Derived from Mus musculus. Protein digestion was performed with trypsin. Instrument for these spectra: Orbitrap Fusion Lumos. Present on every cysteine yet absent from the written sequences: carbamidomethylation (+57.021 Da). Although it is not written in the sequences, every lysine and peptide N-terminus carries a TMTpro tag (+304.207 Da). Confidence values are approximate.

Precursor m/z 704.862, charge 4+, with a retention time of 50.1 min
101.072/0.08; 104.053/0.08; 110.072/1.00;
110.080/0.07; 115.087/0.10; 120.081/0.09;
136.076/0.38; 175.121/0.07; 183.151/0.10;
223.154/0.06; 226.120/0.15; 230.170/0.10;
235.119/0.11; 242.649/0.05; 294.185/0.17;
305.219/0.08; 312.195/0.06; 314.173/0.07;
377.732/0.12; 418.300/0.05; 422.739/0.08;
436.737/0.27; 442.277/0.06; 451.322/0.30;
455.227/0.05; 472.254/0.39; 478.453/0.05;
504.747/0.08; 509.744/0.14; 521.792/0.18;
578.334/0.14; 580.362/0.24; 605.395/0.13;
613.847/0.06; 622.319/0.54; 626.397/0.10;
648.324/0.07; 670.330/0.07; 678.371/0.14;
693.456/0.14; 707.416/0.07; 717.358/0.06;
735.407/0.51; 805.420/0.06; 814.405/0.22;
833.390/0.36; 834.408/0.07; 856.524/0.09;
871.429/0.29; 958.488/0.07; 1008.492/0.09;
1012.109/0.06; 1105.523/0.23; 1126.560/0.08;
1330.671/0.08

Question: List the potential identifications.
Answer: AMDLHAVLAEMPQPHGPPMQWR - confident

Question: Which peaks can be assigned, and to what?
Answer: 101.072: Q immonium | 104.053: M immonium | 110.072: H immonium | 175.121: y1 | 226.120: PQ internal | 235.119: PH internal | 305.219: intact tag | 314.173: LAE internal | 436.737: b5++ | 472.254: b6++ | 504.747: y8++ | 521.792: b7++ | 578.334: b8++ | 613.847: b9++ | 622.319: b3 | 678.371: b10++ | 707.416: a4 | 717.358: y5 | 735.407: b4 | 814.405: y6 | 871.429: y7 | 1008.492: y8 | 1105.523: y9 | 1330.671: y11